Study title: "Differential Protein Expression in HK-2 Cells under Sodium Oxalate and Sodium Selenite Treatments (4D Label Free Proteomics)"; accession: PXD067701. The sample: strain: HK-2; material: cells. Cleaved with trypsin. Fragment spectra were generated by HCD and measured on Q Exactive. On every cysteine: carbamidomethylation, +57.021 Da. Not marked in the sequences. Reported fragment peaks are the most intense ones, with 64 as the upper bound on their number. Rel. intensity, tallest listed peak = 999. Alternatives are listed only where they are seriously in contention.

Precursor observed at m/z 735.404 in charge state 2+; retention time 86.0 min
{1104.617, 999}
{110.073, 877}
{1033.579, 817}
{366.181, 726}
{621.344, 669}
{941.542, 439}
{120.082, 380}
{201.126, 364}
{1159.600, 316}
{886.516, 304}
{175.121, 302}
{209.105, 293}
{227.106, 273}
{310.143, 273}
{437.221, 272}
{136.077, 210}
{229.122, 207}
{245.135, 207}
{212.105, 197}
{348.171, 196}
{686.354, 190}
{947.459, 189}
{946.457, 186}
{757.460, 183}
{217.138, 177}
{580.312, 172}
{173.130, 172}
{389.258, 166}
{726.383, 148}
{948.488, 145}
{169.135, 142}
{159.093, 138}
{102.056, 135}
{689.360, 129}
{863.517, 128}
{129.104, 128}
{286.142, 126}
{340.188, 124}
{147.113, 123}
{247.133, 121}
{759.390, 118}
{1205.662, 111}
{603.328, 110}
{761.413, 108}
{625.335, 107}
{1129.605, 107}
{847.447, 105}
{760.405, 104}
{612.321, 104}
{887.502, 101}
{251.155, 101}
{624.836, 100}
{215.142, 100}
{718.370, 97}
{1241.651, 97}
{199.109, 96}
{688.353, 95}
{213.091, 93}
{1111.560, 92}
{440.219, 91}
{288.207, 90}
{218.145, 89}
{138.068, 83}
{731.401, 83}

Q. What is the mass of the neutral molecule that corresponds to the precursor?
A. 1468.793 Da, calculated as (m/z − 1.00728) × 2.

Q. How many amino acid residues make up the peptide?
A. The peptide has 12 residues.

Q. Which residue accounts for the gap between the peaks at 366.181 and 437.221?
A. That is a gap of 71.040, so it matches alanine (A) (residue mass 71.037).

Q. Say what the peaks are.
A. 175.121 -> y1 +R, 288.207 -> y2 +I, 757.460 -> y6, 886.516 -> y7 +E, 1033.579 -> y8 +F, 1104.617 -> y9 +A, 621.344 -> y10^2 +H, 229.122 -> b2 +DL, 366.181 -> b3 +H, 437.221 -> b4 +A, 348.171 -> b3-H2O, 201.126 -> a2, 726.383 -> precursor-H2O^2, 209.105 -> internal-HA, 251.155 -> internal-LH, 102.056 -> immonium E, 110.073 -> immonium H, 120.082 -> immonium F

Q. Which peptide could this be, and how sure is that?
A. DLHAFENLEIIR (prob. 0.99)

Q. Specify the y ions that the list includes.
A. y1, y2, y6, y7, y8, y9 and y10.

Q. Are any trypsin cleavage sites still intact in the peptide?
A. There are none.

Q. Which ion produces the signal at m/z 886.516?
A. Ion: y7. m/z: 886.516. Corresponds to the last 7 residues (ENLEIIR), charge 1+.

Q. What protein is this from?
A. Epidermal growth factor receptor (EGFR, P00533), residues 416 to 427.